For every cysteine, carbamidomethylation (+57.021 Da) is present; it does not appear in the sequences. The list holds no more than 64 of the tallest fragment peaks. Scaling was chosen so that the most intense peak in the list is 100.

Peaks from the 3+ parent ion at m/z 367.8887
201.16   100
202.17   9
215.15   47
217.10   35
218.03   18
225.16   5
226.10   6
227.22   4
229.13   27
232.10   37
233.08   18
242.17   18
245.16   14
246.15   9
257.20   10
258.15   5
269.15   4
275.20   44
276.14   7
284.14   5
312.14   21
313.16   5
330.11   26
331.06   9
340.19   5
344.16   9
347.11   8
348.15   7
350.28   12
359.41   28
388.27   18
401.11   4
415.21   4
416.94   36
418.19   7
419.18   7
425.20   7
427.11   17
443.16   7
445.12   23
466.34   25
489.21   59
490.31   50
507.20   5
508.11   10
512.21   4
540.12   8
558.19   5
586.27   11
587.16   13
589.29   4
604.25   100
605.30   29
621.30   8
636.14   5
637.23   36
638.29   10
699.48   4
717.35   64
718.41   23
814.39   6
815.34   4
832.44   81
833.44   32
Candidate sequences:
- GLVDIDTLKK	high
Modified residues: none | Molecular formula: C49H88N12O16 | Calculated monoisotopic mass: 1100.6441 Da | Precursor mass error: +0.1 ppm | Explained intensity: 48% | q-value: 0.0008 | Protein: Uncharacterized protein YaaN (yaaN, P37535) | Location: 330-339 | Taxon: Bacillus subtilis | Observed mass: 1100.644 Da | Order taken from the database: G1-L2
Fragment assignments:
242.17 → a3
245.16 → y4^2
257.20 → y2-18
275.20 → y2
350.28 → y6-18^2
359.41 → y6^2
388.27 → y3
416.94 → y7^2
466.34 → y8^2
489.21 → y4
586.27 → y5-18
604.25 → y5
605.30 → y5 iso1
717.35 → y6
718.41 → y6 iso1
814.39 → y7-18
832.44 → y7
833.44 → y7 iso1

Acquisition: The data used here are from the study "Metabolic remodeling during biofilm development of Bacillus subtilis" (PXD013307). Organism(s): Bacillus subtilis subsp. subtilis NCIB 3610 = ATCC 6051 = DSM 10. Recorded for this sample: strain: NCIB 3610; material: pellicle biofilm cells; time: 28 h. The proteins underwent trypsin digestion. Fragmentation mode: HCD. Fragment m/z values are accurate only to about 0.5.